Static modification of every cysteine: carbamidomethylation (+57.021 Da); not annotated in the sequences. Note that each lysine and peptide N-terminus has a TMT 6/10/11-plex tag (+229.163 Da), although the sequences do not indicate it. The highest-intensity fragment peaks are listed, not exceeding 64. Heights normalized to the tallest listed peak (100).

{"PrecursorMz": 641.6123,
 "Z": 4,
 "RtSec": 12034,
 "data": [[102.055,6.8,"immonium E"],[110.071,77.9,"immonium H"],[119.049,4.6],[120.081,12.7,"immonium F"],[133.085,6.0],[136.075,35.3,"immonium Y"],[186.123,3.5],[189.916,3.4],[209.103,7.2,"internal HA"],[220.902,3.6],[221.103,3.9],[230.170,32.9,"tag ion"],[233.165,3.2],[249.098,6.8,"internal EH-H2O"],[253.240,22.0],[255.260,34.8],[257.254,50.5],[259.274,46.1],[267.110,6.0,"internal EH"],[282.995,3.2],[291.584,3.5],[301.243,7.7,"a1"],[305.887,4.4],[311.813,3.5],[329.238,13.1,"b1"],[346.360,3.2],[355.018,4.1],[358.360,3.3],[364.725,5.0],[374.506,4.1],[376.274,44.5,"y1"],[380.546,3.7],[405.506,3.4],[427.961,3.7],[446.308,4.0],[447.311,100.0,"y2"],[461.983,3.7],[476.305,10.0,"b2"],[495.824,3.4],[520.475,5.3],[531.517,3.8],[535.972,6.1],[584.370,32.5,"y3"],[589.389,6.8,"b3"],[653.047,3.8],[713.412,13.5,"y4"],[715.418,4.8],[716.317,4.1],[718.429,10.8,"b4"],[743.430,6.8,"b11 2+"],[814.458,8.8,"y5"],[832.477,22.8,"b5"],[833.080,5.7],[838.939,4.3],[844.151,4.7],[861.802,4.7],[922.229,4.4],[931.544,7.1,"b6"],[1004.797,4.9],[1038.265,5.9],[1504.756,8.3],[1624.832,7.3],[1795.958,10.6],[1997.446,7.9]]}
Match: VFLENVIRDAVTYTEHAK
Chance of being right: 99%
Molecular formula: C111[13C]8H189N27[15N]2O33
Theoretical neutral mass: 2562.4212 Da
Precursor error: -0.4 ppm
Bond coverage: 12 of 17
Neutral mass: 2562.420 Da
Residues whose order the peaks leave open: I7-V11, T12-Y13

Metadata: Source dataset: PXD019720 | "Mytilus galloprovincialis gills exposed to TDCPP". Sample species: Mytilus galloprovincialis. Experimental condition: run type: fraction series; material: gills; mixed conditions: control, solvent control (acetone) and TDCPP 10 µg/L at 7 and 28 days; extract: high pH reversed-phase peptide fraction; fraction: fraction 7. Cleavage enzyme: trypsin. Tandem mass spectra were obtained on LTQ Orbitrap Elite.